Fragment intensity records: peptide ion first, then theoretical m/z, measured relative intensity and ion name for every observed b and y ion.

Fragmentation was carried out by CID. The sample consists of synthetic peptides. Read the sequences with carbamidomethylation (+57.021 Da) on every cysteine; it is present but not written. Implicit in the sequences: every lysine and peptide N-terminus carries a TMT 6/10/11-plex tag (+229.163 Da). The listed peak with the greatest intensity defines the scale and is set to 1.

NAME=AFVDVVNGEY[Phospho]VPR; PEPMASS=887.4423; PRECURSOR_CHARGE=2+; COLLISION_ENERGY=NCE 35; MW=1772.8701
mass_to_charge:662.371 | int:1.000 | annotation:b4
mass_to_charge:1112.514 | int:0.630 | annotation:y9
mass_to_charge:800.334 | int:0.460 | annotation:y6
mass_to_charge:860.508 | int:0.420 | annotation:b6
mass_to_charge:761.440 | int:0.310 | annotation:b5
mass_to_charge:1227.541 | int:0.240 | annotation:y10
mass_to_charge:914.377 | int:0.230 | annotation:y7
mass_to_charge:663.808 | int:0.220 | annotation:y11++
mass_to_charge:1013.445 | int:0.220 | annotation:y8
mass_to_charge:974.551 | int:0.190 | annotation:b7
mass_to_charge:547.344 | int:0.180 | annotation:b3
mass_to_charge:614.270 | int:0.180 | annotation:y4
mass_to_charge:448.276 | int:0.170 | annotation:b2
mass_to_charge:1160.615 | int:0.120 | annotation:b9
mass_to_charge:1473.677 | int:0.120 | annotation:y12
mass_to_charge:1502.713 | int:0.120 | annotation:b11
mass_to_charge:301.207 | int:0.110 | annotation:b1
mass_to_charge:1326.609 | int:0.110 | annotation:y11
mass_to_charge:1403.645 | int:0.060 | annotation:b10
mass_to_charge:272.172 | int:0.040 | annotation:y2
mass_to_charge:1031.572 | int:0.040 | annotation:b8
mass_to_charge:1599.766 | int:0.040 | annotation:b12
mass_to_charge:371.240 | int:0.030 | annotation:y3
mass_to_charge:743.312 | int:0.030 | annotation:y5
mass_to_charge:556.760 | int:0.010 | annotation:y9++
mass_to_charge:737.342 | int:0.010 | annotation:y12++

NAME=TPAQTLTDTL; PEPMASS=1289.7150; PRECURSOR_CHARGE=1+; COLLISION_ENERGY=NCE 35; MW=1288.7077
mass_to_charge:1057.573 | int:1.000 | annotation:b8
mass_to_charge:728.414 | int:0.636 | annotation:b5
mass_to_charge:942.546 | int:0.591 | annotation:b7
mass_to_charge:841.498 | int:0.409 | annotation:b6
mass_to_charge:627.366 | int:0.364 | annotation:b4
mass_to_charge:959.504 | int:0.318 | annotation:y9
mass_to_charge:1158.620 | int:0.182 | annotation:b9
mass_to_charge:499.308 | int:0.136 | annotation:b3

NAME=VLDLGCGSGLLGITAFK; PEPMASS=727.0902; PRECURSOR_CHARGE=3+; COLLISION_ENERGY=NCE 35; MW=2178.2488
mass_to_charge:523.344 | int:1.000 | annotation:y2
mass_to_charge:695.429 | int:0.392 | annotation:y4
mass_to_charge:376.276 | int:0.378 | annotation:y1
mass_to_charge:594.381 | int:0.284 | annotation:y3
mass_to_charge:865.534 | int:0.149 | annotation:y6
mass_to_charge:670.434 | int:0.135 | annotation:b4
mass_to_charge:489.813 | int:0.081 | annotation:y7++
mass_to_charge:557.350 | int:0.081 | annotation:b3
mass_to_charge:442.323 | int:0.054 | annotation:b2
mass_to_charge:808.513 | int:0.054 | annotation:y5
mass_to_charge:887.486 | int:0.054 | annotation:b6
mass_to_charge:329.239 | int:0.041 | annotation:b1
mass_to_charge:1201.645 | int:0.041 | annotation:b10
mass_to_charge:433.271 | int:0.027 | annotation:y6++
mass_to_charge:546.355 | int:0.027 | annotation:y8++
mass_to_charge:618.382 | int:0.027 | annotation:y10++
mass_to_charge:646.892 | int:0.027 | annotation:y11++
mass_to_charge:811.961 | int:0.027 | annotation:y14++
mass_to_charge:869.474 | int:0.027 | annotation:y15++
mass_to_charge:978.619 | int:0.027 | annotation:y7
mass_to_charge:1088.561 | int:0.027 | annotation:b9
mass_to_charge:1314.729 | int:0.027 | annotation:b11
mass_to_charge:755.418 | int:0.014 | annotation:y13++
mass_to_charge:1371.750 | int:0.014 | annotation:b12

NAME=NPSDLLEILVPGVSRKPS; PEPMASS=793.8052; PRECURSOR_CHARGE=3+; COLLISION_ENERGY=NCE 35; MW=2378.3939
mass_to_charge:1056.636 | int:1.000 | annotation:y8
mass_to_charge:998.536 | int:0.410 | annotation:b7
mass_to_charge:1111.620 | int:0.410 | annotation:b8
mass_to_charge:869.493 | int:0.380 | annotation:b6
mass_to_charge:756.409 | int:0.340 | annotation:b5
mass_to_charge:1018.601 | int:0.340 | annotation:y17++
mass_to_charge:643.325 | int:0.290 | annotation:b4
mass_to_charge:528.298 | int:0.240 | annotation:b3
mass_to_charge:691.440 | int:0.160 | annotation:y11++
mass_to_charge:1155.705 | int:0.110 | annotation:y9
mass_to_charge:344.213 | int:0.090 | annotation:b1
mass_to_charge:578.356 | int:0.090 | annotation:y9++
mass_to_charge:1224.704 | int:0.090 | annotation:b9
mass_to_charge:1268.789 | int:0.060 | annotation:y10
mass_to_charge:1323.772 | int:0.060 | annotation:b10
mass_to_charge:634.898 | int:0.050 | annotation:y10++
mass_to_charge:959.584 | int:0.050 | annotation:y7
mass_to_charge:902.562 | int:0.030 | annotation:y6
mass_to_charge:803.494 | int:0.020 | annotation:y5
mass_to_charge:910.528 | int:0.020 | annotation:b15++
mass_to_charge:926.559 | int:0.020 | annotation:y15++
mass_to_charge:970.075 | int:0.020 | annotation:y16++
mass_to_charge:1381.873 | int:0.020 | annotation:y11
mass_to_charge:560.361 | int:0.010 | annotation:y3
mass_to_charge:716.462 | int:0.010 | annotation:y4
mass_to_charge:812.503 | int:0.010 | annotation:y13++
mass_to_charge:1510.915 | int:0.010 | annotation:y12

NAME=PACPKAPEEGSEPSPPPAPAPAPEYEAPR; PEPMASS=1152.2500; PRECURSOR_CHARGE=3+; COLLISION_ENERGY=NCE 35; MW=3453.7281
mass_to_charge:780.396 | int:1.000 | annotation:y15++
mass_to_charge:856.440 | int:0.720 | annotation:b12++
mass_to_charge:1197.590 | int:0.500 | annotation:y11
mass_to_charge:1129.580 | int:0.390 | annotation:b18++
mass_to_charge:1895.957 | int:0.390 | annotation:b14
mass_to_charge:1559.785 | int:0.350 | annotation:y15
mass_to_charge:948.482 | int:0.340 | annotation:b14++
mass_to_charge:731.870 | int:0.330 | annotation:y14++
mass_to_charge:1711.873 | int:0.330 | annotation:b12
mass_to_charge:1743.870 | int:0.310 | annotation:y17
mass_to_charge:1029.500 | int:0.290 | annotation:y9
mass_to_charge:1462.733 | int:0.250 | annotation:y14
mass_to_charge:1365.680 | int:0.240 | annotation:y13
mass_to_charge:1213.625 | int:0.210 | annotation:b20++
mass_to_charge:1297.670 | int:0.160 | annotation:b22++
mass_to_charge:861.410 | int:0.140 | annotation:y7
mass_to_charge:1045.535 | int:0.130 | annotation:b16++
mass_to_charge:719.892 | int:0.120 | annotation:b9++
mass_to_charge:1556.771 | int:0.120 | annotation:b26++
mass_to_charge:997.009 | int:0.110 | annotation:b15++
mass_to_charge:1449.230 | int:0.110 | annotation:y26++
mass_to_charge:1083.639 | int:0.100 | annotation:b6
mass_to_charge:904.966 | int:0.090 | annotation:b13++
mass_to_charge:872.439 | int:0.080 | annotation:y17++
mass_to_charge:1410.718 | int:0.080 | annotation:b24++
mass_to_charge:635.315 | int:0.070 | annotation:y5
mass_to_charge:791.919 | int:0.070 | annotation:b11++
mass_to_charge:1268.627 | int:0.070 | annotation:y12
mass_to_charge:655.344 | int:0.060 | annotation:b4
mass_to_charge:1100.537 | int:0.060 | annotation:y10
mass_to_charge:1529.245 | int:0.060 | annotation:y27++
mass_to_charge:558.291 | int:0.050 | annotation:b3
mass_to_charge:1438.776 | int:0.050 | annotation:b9
mass_to_charge:1592.289 | int:0.050 | annotation:b27++
mass_to_charge:1646.817 | int:0.050 | annotation:y16
mass_to_charge:748.403 | int:0.040 | annotation:b10++
mass_to_charge:1012.601 | int:0.040 | annotation:b5
mass_to_charge:1094.061 | int:0.040 | annotation:b17++
mass_to_charge:1582.830 | int:0.040 | annotation:b11
mass_to_charge:515.254 | int:0.030 | annotation:y9++
mass_to_charge:599.299 | int:0.030 | annotation:y11++
mass_to_charge:683.344 | int:0.030 | annotation:y13++
mass_to_charge:932.447 | int:0.030 | annotation:y8
mass_to_charge:1309.734 | int:0.030 | annotation:b8
mass_to_charge:1640.815 | int:0.030 | annotation:b28++
mass_to_charge:343.209 | int:0.020 | annotation:y3
mass_to_charge:398.260 | int:0.020 | annotation:b2
mass_to_charge:431.209 | int:0.020 | annotation:y7++
mass_to_charge:506.804 | int:0.020 | annotation:b5++
mass_to_charge:542.323 | int:0.020 | annotation:b6++
mass_to_charge:936.960 | int:0.020 | annotation:y18++
mass_to_charge:1186.556 | int:0.020 | annotation:y23++
mass_to_charge:1564.763 | int:0.020 | annotation:y28++
mass_to_charge:1872.913 | int:0.020 | annotation:y18
mass_to_charge:764.357 | int:0.010 | annotation:y6
mass_to_charge:980.476 | int:0.010 | annotation:y19++
mass_to_charge:1008.987 | int:0.010 | annotation:y20++
mass_to_charge:1073.508 | int:0.010 | annotation:y21++
mass_to_charge:1178.106 | int:0.010 | annotation:b19++
mass_to_charge:1262.151 | int:0.010 | annotation:b21++
mass_to_charge:1400.703 | int:0.010 | annotation:y25++
mass_to_charge:1495.798 | int:0.010 | annotation:b10

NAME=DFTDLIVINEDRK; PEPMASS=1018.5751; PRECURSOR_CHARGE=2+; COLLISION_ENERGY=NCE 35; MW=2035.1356
mass_to_charge:708.340 | int:1.000 | annotation:b4
mass_to_charge:1328.810 | int:0.940 | annotation:y9
mass_to_charge:846.480 | int:0.810 | annotation:y12++
mass_to_charge:532.377 | int:0.680 | annotation:y2
mass_to_charge:1504.773 | int:0.570 | annotation:b11
mass_to_charge:934.508 | int:0.550 | annotation:b6
mass_to_charge:1102.642 | int:0.510 | annotation:y7
mass_to_charge:664.909 | int:0.440 | annotation:y9++
mass_to_charge:821.424 | int:0.380 | annotation:b5
mass_to_charge:1033.577 | int:0.360 | annotation:b7
mass_to_charge:1003.573 | int:0.330 | annotation:y6
mass_to_charge:890.489 | int:0.320 | annotation:y5
mass_to_charge:376.276 | int:0.210 | annotation:y1
mass_to_charge:1215.726 | int:0.210 | annotation:y8
mass_to_charge:1146.661 | int:0.200 | annotation:b8
mass_to_charge:647.404 | int:0.180 | annotation:y3
mass_to_charge:1389.746 | int:0.150 | annotation:b10
mass_to_charge:345.197 | int:0.140 | annotation:b1
mass_to_charge:1691.953 | int:0.140 | annotation:y12
mass_to_charge:1544.885 | int:0.130 | annotation:y11
mass_to_charge:830.941 | int:0.110 | annotation:b12++
mass_to_charge:1660.874 | int:0.110 | annotation:b12
mass_to_charge:1443.837 | int:0.100 | annotation:y10
mass_to_charge:776.446 | int:0.090 | annotation:y4
mass_to_charge:502.290 | int:0.080 | annotation:y6++
mass_to_charge:492.266 | int:0.070 | annotation:b2
mass_to_charge:1260.704 | int:0.070 | annotation:b9
mass_to_charge:593.313 | int:0.050 | annotation:b3
mass_to_charge:551.825 | int:0.030 | annotation:y7++
mass_to_charge:772.946 | int:0.010 | annotation:y11++

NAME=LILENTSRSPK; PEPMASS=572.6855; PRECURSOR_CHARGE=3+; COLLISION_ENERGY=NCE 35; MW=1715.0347
mass_to_charge:509.796 | int:1.000 | annotation:y7++
mass_to_charge:698.465 | int:0.530 | annotation:b4
mass_to_charge:687.401 | int:0.490 | annotation:y10++
mass_to_charge:473.328 | int:0.460 | annotation:y2
mass_to_charge:560.361 | int:0.370 | annotation:y3
mass_to_charge:456.338 | int:0.310 | annotation:b2
mass_to_charge:630.859 | int:0.310 | annotation:y9++
mass_to_charge:622.364 | int:0.240 | annotation:b9++
mass_to_charge:343.254 | int:0.210 | annotation:b1
mass_to_charge:376.276 | int:0.200 | annotation:y1
mass_to_charge:578.848 | int:0.170 | annotation:b8++
mass_to_charge:812.508 | int:0.140 | annotation:b5
mass_to_charge:670.890 | int:0.080 | annotation:b10++
mass_to_charge:402.250 | int:0.070 | annotation:y5++
mass_to_charge:237.168 | int:0.060 | annotation:y2++
mass_to_charge:452.774 | int:0.050 | annotation:y6++
mass_to_charge:913.556 | int:0.050 | annotation:b6
mass_to_charge:1000.588 | int:0.050 | annotation:b7
mass_to_charge:358.734 | int:0.030 | annotation:y4++
mass_to_charge:1018.584 | int:0.030 | annotation:y7
mass_to_charge:188.642 | int:0.020 | annotation:y1++
mass_to_charge:1147.627 | int:0.020 | annotation:y8
mass_to_charge:280.684 | int:0.010 | annotation:y3++
mass_to_charge:1260.711 | int:0.010 | annotation:y9

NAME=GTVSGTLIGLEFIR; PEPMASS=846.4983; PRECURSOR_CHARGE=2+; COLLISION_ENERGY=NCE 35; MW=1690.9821
mass_to_charge:1205.689 | int:1.000 | annotation:y11
mass_to_charge:958.577 | int:0.900 | annotation:b8
mass_to_charge:732.409 | int:0.840 | annotation:b6
mass_to_charge:734.420 | int:0.720 | annotation:y6
mass_to_charge:1257.725 | int:0.670 | annotation:b11
mass_to_charge:1015.599 | int:0.580 | annotation:b9
mass_to_charge:1118.657 | int:0.560 | annotation:y10
mass_to_charge:435.271 | int:0.500 | annotation:y3
mass_to_charge:487.308 | int:0.500 | annotation:b3
mass_to_charge:388.239 | int:0.420 | annotation:b2
mass_to_charge:1304.757 | int:0.380 | annotation:y12
mass_to_charge:574.340 | int:0.340 | annotation:b4
mass_to_charge:1405.805 | int:0.330 | annotation:y13
mass_to_charge:960.588 | int:0.300 | annotation:y8
mass_to_charge:1128.683 | int:0.300 | annotation:b10
mass_to_charge:1404.794 | int:0.240 | annotation:b12
mass_to_charge:1517.878 | int:0.240 | annotation:b13
mass_to_charge:631.361 | int:0.190 | annotation:b5
mass_to_charge:1061.635 | int:0.190 | annotation:y9
mass_to_charge:564.314 | int:0.170 | annotation:y4
mass_to_charge:287.192 | int:0.140 | annotation:b1
mass_to_charge:677.398 | int:0.100 | annotation:y5
mass_to_charge:288.203 | int:0.050 | annotation:y2
mass_to_charge:603.348 | int:0.020 | annotation:y11++
mass_to_charge:703.406 | int:0.020 | annotation:y13++
mass_to_charge:480.797 | int:0.010 | annotation:y8++

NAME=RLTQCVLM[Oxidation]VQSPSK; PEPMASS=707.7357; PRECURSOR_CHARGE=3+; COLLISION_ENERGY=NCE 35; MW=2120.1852
mass_to_charge:560.361 | int:1.000 | annotation:y3
mass_to_charge:647.393 | int:0.696 | annotation:y4
mass_to_charge:624.344 | int:0.565 | annotation:b8++
mass_to_charge:737.907 | int:0.565 | annotation:b10++
mass_to_charge:781.423 | int:0.522 | annotation:b11++
mass_to_charge:673.878 | int:0.326 | annotation:b9++
mass_to_charge:550.826 | int:0.261 | annotation:b7++
mass_to_charge:775.451 | int:0.239 | annotation:y5
mass_to_charge:874.520 | int:0.152 | annotation:y6
mass_to_charge:376.276 | int:0.109 | annotation:y1
mass_to_charge:463.308 | int:0.109 | annotation:y2
mass_to_charge:494.284 | int:0.087 | annotation:b6++
mass_to_charge:1100.645 | int:0.087 | annotation:b7
mass_to_charge:280.684 | int:0.065 | annotation:y3++
mass_to_charge:987.561 | int:0.065 | annotation:b6
mass_to_charge:444.750 | int:0.043 | annotation:b5++
mass_to_charge:600.403 | int:0.043 | annotation:b3
mass_to_charge:697.373 | int:0.043 | annotation:y10++
mass_to_charge:873.466 | int:0.043 | annotation:b13++
mass_to_charge:1021.555 | int:0.043 | annotation:y7
mass_to_charge:1247.680 | int:0.043 | annotation:b8
mass_to_charge:1346.749 | int:0.043 | annotation:b9
mass_to_charge:324.200 | int:0.022 | annotation:y4++
mass_to_charge:386.271 | int:0.022 | annotation:b1
mass_to_charge:728.462 | int:0.022 | annotation:b4

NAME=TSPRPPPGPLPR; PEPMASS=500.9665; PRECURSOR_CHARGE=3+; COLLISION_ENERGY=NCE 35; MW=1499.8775
mass_to_charge:615.364 | int:1.000 | annotation:b10++
mass_to_charge:336.206 | int:0.980 | annotation:b4++
mass_to_charge:830.488 | int:0.820 | annotation:y8
mass_to_charge:415.748 | int:0.620 | annotation:y8++
mass_to_charge:636.383 | int:0.600 | annotation:y6
mass_to_charge:367.221 | int:0.460 | annotation:y7++
mass_to_charge:671.404 | int:0.420 | annotation:b4
mass_to_charge:418.250 | int:0.390 | annotation:b2
mass_to_charge:510.295 | int:0.270 | annotation:b8++
mass_to_charge:585.841 | int:0.220 | annotation:y11++
mass_to_charge:733.436 | int:0.190 | annotation:y7
mass_to_charge:663.890 | int:0.180 | annotation:b11++
mass_to_charge:539.330 | int:0.150 | annotation:y5
mass_to_charge:542.325 | int:0.150 | annotation:y10++
mass_to_charge:558.822 | int:0.150 | annotation:b9++
mass_to_charge:331.218 | int:0.140 | annotation:b1
mass_to_charge:482.309 | int:0.110 | annotation:y4
mass_to_charge:175.119 | int:0.080 | annotation:y1
mass_to_charge:318.695 | int:0.080 | annotation:y6++
mass_to_charge:272.172 | int:0.050 | annotation:y2
mass_to_charge:433.258 | int:0.040 | annotation:b6++
mass_to_charge:481.785 | int:0.040 | annotation:b7++
mass_to_charge:493.798 | int:0.040 | annotation:y9++
mass_to_charge:385.256 | int:0.030 | annotation:y3
mass_to_charge:515.303 | int:0.030 | annotation:b3
mass_to_charge:1019.584 | int:0.020 | annotation:b8
mass_to_charge:1229.720 | int:0.010 | annotation:b10

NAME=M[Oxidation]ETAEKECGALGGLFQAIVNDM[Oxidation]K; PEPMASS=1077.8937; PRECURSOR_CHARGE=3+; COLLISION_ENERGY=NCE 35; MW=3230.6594
mass_to_charge:1035.571 | int:1.000 | annotation:y7
mass_to_charge:1191.116 | int:0.175 | annotation:b18++
mass_to_charge:1134.574 | int:0.150 | annotation:b17++
mass_to_charge:1537.825 | int:0.150 | annotation:y12
mass_to_charge:851.449 | int:0.125 | annotation:y5
mass_to_charge:961.492 | int:0.125 | annotation:b14++
mass_to_charge:1240.650 | int:0.125 | annotation:b19++
mass_to_charge:1355.185 | int:0.125 | annotation:b21++
mass_to_charge:523.311 | int:0.100 | annotation:y2
mass_to_charge:847.928 | int:0.100 | annotation:b11++
mass_to_charge:904.950 | int:0.100 | annotation:b13++
mass_to_charge:376.276 | int:0.075 | annotation:y1
mass_to_charge:752.381 | int:0.075 | annotation:y4
mass_to_charge:964.534 | int:0.075 | annotation:y6
mass_to_charge:1099.055 | int:0.075 | annotation:b16++
mass_to_charge:1163.629 | int:0.075 | annotation:y8
mass_to_charge:1310.698 | int:0.075 | annotation:y9
mass_to_charge:876.439 | int:0.050 | annotation:b12++
mass_to_charge:1297.672 | int:0.050 | annotation:b20++
mass_to_charge:1363.717 | int:0.050 | annotation:y21++
mass_to_charge:1428.703 | int:0.050 | annotation:b22++
mass_to_charge:1480.803 | int:0.050 | annotation:y11
mass_to_charge:582.820 | int:0.025 | annotation:b6++
mass_to_charge:638.338 | int:0.025 | annotation:y3
mass_to_charge:647.342 | int:0.025 | annotation:b7++
mass_to_charge:791.386 | int:0.025 | annotation:b10++
mass_to_charge:807.376 | int:0.025 | annotation:b5
mass_to_charge:1034.524 | int:0.025 | annotation:y17++
mass_to_charge:1164.633 | int:0.025 | annotation:b6
mass_to_charge:1213.153 | int:0.025 | annotation:y18++